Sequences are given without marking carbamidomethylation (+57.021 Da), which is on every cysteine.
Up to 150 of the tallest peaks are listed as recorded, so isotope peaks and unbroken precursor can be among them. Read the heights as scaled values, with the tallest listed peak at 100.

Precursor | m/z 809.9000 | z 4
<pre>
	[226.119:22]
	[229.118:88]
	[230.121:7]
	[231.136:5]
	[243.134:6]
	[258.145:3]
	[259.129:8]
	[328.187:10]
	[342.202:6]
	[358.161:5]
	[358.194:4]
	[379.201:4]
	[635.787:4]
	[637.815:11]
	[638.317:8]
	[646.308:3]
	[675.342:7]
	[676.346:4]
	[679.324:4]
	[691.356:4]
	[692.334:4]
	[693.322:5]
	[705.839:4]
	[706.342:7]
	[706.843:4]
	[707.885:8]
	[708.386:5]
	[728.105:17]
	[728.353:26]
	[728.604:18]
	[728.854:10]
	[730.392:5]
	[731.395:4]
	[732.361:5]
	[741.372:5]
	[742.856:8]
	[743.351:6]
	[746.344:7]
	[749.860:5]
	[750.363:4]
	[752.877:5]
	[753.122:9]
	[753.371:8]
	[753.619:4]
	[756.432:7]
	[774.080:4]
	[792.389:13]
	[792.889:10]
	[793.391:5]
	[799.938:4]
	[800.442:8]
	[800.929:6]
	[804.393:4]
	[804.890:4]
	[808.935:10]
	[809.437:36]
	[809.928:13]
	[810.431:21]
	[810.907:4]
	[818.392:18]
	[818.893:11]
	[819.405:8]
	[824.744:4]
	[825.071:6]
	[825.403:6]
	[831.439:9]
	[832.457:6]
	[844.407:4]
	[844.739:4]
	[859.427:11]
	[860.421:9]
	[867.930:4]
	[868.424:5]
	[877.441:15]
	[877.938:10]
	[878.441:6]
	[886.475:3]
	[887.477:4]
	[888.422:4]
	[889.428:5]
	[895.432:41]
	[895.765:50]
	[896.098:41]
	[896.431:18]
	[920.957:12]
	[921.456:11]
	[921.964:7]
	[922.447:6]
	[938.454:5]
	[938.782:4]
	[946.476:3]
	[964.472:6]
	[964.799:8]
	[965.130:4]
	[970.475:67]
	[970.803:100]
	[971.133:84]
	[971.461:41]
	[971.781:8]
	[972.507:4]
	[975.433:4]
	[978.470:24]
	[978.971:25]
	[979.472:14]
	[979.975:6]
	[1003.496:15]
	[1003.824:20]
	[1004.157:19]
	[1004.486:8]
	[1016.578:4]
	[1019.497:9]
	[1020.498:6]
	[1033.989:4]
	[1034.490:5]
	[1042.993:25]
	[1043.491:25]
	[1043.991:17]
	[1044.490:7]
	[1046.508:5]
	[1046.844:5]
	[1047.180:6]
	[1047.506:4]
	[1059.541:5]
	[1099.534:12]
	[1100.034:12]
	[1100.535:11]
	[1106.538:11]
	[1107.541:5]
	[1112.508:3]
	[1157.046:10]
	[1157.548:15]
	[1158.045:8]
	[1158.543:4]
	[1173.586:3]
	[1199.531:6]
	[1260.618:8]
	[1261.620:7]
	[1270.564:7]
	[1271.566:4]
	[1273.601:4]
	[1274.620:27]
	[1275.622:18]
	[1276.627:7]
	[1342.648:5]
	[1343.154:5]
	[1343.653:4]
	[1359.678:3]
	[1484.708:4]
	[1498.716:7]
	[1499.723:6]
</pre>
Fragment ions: 379.201 y3 +MTK, 679.324 y5 +YH, 922.447 y8 +GSV, 1019.497 y9 +P, 1106.538 y10 +S, 1274.620 y12 +PA, 637.815 y12^2, 706.342 y13^2 +H, 824.744 y22^3, 1342.648 y24^2 +PD, 895.432 y24^3, 970.475 y26^3 +PQ, 728.105 y26^4, 1003.496 y27^3 +V, 1046.508 y28^3 +E, 229.118 b2 +VE, 328.187 b3 +V, 231.136 y2-NH3, 804.393 b8-H2O, 230.121 b2 M+1, 638.317 y12^2 M+1, 706.843 y13^2 M+1, 728.353 y26^4 M+1, 728.604 y26^4 M+2, 728.854 y26^4 M+3, 825.071 y22^3 M+1, 825.403 y22^3 M+2, 895.765 y24^3 M+1, 896.098 y24^3 M+2, 896.431 y24^3 M+3, 970.803 y26^3 M+1, 971.133 y26^3 M+2, 971.461 y26^3 M+3, 1003.824 y27^3 M+1, 1004.157 y27^3 M+2, 1004.486 y27^3 M+3, 1020.498 y9 M+1, 1046.844 y28^3 M+1, 1047.180 y28^3 M+2, 1047.506 y28^3 M+3, 1107.541 y10 M+1, 1275.622 y12 M+1, 1276.627 y12 M+2, 1343.154 y24^2 M+1, 1343.653 y24^2 M+2
Likeliest peptide: VEVPQPDGSRFEEEILHPASPGSVYHMTK, fairly confident
PTMs: none; Calculated mass: 3235.5608 Da; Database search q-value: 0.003; Measured neutral mass: 3235.571 Da; Residues the ladder does not order: P4-Q5, P6-D7, G8-L16, P18-A19, G22-V24, Y25-H26, M27-K29
Looks chimeric with: IDIEDSGIVTIASHDGAAADEAQK, 3+, precursor 809.40. Ions: 342.202 b3, 975.433 y10, 1199.531 y12, 1270.564 y13, 1484.708 y15

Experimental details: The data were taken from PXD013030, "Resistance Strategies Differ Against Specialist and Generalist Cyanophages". For digestion, trypsin was used. Data were collected with HCD fragmentation on Q Exactive.